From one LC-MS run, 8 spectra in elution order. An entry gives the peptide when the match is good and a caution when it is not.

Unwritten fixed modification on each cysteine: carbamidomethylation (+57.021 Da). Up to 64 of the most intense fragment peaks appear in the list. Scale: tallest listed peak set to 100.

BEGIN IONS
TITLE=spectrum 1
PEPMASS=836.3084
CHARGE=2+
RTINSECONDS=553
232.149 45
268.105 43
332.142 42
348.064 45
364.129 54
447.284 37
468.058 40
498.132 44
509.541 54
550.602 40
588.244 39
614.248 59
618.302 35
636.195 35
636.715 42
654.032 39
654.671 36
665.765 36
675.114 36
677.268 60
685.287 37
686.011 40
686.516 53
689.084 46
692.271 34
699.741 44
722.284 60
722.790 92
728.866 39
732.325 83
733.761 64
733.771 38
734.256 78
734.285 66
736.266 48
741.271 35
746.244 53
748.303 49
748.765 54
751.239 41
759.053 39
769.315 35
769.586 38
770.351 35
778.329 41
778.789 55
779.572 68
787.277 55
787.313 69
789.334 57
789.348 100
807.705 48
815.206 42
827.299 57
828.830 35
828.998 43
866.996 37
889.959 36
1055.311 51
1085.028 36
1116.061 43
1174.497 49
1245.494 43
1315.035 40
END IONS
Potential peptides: no confident match
Observed mass: 1670.602 Da

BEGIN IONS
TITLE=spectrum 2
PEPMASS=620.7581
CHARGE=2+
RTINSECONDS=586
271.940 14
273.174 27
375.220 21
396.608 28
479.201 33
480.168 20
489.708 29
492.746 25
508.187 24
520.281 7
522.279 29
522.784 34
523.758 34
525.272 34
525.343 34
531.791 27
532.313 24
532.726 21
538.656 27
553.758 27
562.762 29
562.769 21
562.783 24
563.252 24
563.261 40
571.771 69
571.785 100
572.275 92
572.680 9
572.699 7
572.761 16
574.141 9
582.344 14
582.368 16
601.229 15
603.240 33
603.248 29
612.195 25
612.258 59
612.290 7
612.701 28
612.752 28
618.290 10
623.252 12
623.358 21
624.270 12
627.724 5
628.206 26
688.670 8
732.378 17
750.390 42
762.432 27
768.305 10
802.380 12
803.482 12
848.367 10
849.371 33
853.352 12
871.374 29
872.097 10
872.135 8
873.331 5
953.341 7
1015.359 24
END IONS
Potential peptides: unknown
Observed mass: 1239.502 Da

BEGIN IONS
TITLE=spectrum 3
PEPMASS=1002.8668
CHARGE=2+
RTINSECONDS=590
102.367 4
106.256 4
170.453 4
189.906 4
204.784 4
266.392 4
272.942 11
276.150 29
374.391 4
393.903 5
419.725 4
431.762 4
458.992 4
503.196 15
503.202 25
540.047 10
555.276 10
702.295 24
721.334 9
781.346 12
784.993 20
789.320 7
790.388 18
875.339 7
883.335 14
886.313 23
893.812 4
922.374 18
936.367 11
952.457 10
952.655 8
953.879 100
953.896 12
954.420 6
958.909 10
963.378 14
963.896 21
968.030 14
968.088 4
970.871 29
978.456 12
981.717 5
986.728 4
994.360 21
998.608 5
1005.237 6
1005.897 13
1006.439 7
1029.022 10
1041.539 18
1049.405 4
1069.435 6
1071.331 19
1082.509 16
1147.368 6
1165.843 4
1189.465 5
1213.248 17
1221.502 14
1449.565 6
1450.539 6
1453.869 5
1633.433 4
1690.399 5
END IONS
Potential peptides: no peptide assigned
Observed mass: 2003.719 Da

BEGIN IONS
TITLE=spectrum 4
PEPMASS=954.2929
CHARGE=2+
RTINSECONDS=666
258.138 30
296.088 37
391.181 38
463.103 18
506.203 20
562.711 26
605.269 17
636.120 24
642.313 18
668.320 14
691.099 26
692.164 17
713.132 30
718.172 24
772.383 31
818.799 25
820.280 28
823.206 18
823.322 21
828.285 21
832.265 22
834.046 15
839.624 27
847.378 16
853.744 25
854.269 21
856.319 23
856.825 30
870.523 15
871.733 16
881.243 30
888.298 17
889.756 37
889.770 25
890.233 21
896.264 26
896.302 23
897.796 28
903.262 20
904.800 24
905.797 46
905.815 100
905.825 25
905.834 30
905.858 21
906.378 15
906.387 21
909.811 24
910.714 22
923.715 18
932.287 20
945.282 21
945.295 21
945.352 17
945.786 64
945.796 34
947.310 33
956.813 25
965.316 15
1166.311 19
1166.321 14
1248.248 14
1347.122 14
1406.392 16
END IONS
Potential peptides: no peptide assigned
Observed mass: 1906.571 Da

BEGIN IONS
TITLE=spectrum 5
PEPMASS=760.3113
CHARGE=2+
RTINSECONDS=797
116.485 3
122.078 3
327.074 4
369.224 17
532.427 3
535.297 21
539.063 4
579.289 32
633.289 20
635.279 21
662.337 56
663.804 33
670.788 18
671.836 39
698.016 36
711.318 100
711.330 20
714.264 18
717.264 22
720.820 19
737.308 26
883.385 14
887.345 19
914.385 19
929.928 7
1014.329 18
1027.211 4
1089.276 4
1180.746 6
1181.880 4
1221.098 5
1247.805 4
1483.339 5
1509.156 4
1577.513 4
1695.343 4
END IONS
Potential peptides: unassigned
Observed mass: 1518.608 Da

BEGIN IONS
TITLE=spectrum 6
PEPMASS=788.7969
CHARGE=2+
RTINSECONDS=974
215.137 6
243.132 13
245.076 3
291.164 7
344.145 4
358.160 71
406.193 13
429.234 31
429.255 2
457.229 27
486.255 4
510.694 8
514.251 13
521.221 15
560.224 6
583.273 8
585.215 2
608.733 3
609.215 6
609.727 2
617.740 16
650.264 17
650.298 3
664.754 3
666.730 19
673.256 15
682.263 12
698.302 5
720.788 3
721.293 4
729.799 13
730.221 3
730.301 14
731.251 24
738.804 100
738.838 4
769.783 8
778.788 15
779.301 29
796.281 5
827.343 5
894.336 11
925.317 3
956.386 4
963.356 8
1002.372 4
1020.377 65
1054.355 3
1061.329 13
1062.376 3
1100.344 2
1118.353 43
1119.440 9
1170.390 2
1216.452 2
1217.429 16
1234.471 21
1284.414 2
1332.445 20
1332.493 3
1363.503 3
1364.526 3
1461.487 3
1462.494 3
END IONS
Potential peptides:
- DGGELFCCDTCSR - 30%
- something unlisted - 70%
Observed mass: 1575.579 Da
Fragment assignments: 779.301: b(7) | 1054.355: b(9) | 609.727: y(9)++

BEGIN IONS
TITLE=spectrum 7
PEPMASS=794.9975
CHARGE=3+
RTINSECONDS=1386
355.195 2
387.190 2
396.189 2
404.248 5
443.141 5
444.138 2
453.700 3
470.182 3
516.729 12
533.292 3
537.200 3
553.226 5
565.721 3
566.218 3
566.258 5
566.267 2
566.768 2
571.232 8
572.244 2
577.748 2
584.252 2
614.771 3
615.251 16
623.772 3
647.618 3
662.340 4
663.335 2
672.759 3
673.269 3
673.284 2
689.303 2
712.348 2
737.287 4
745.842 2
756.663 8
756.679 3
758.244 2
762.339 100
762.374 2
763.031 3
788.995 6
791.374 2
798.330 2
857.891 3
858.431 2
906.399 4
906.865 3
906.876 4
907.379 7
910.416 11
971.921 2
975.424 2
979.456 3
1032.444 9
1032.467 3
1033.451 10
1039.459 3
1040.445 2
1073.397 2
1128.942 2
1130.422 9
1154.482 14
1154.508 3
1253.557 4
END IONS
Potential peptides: unknown
Observed mass: 2381.971 Da

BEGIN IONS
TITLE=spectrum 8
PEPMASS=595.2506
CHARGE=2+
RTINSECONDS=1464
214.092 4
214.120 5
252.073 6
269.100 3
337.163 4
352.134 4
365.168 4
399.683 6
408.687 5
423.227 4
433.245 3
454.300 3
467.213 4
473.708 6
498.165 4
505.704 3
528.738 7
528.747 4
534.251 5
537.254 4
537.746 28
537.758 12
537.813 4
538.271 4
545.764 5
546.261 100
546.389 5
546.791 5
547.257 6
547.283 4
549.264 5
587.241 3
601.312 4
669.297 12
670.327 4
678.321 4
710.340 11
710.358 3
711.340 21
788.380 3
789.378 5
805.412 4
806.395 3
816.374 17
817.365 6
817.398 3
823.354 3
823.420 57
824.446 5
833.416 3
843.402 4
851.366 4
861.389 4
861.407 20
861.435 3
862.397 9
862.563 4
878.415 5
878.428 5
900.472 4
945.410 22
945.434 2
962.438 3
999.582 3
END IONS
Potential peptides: unidentified
Observed mass: 1188.487 Da

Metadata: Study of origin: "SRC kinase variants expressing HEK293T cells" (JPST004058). The sample material stems from Homo sapiens. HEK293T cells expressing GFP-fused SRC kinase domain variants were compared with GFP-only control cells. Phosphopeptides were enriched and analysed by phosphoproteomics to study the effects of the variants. Lysate digested with EasyPep Mini kit; phosphopeptides enriched with High-Select TiO2 kit; LC-MS/MS. The peptides come from proteins digested with trypsin.